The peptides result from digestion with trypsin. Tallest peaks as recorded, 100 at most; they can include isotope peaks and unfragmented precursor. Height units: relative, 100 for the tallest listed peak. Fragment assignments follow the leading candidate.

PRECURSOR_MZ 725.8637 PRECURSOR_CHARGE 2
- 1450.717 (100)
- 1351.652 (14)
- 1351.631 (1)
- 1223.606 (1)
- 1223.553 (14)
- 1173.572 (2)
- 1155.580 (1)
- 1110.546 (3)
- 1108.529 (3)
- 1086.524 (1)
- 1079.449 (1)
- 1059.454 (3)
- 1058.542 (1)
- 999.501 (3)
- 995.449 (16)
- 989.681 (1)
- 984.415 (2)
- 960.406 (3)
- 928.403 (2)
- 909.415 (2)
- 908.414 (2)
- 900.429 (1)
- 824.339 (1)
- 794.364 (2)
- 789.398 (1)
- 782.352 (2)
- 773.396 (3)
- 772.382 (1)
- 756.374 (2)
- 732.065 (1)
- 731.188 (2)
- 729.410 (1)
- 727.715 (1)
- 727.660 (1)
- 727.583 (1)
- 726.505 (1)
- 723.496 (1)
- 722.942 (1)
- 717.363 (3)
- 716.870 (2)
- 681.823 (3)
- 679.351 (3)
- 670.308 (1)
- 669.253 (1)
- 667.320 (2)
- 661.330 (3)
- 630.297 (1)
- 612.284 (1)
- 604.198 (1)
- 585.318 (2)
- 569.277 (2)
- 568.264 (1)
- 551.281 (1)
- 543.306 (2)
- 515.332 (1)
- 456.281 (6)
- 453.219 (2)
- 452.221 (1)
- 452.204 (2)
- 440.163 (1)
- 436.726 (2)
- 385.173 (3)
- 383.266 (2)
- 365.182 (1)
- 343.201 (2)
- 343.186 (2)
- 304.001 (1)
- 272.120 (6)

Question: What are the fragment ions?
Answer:
mz,ion
365.182,y3 +SMK
452.221,y4 +S
551.281,y5 +V
679.351,y6 +Q
794.364,y7 +D
908.414,y8 +N
995.449,y9 +S
1108.529,y10 +L
1223.553,y11 +D
612.284,y11²⁺
1351.652,y12 +K
343.201,b3 +VKD
456.281,b4 +L
543.306,b5 +S
772.382,b7 +ND
900.429,b8 +Q
999.501,b9 +V
1086.524,b10 +S
1173.572,b11 +S
661.330,y6-H2O
667.320,y12-H2O²⁺
1155.580,b11-H2O
1058.542,a10
716.870,prec-H2O²⁺
717.363,prec-NH3²⁺
1450.717,prec

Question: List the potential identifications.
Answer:
1. VKDLSNDQVSSMK: 99%

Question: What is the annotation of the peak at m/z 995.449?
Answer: At m/z 995.449: y9, corresponding to the last 9 residues (SNDQVSSMK), charge 1+.

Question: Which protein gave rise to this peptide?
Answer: Probable calcium-binding protein CML13 isoform X1 (LOC104241483, A0A1U7Y655, Nicotiana sylvestris), residues 2 to 14; it is shared, with other genes numbering 1.

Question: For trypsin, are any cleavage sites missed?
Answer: n = 1; after K2.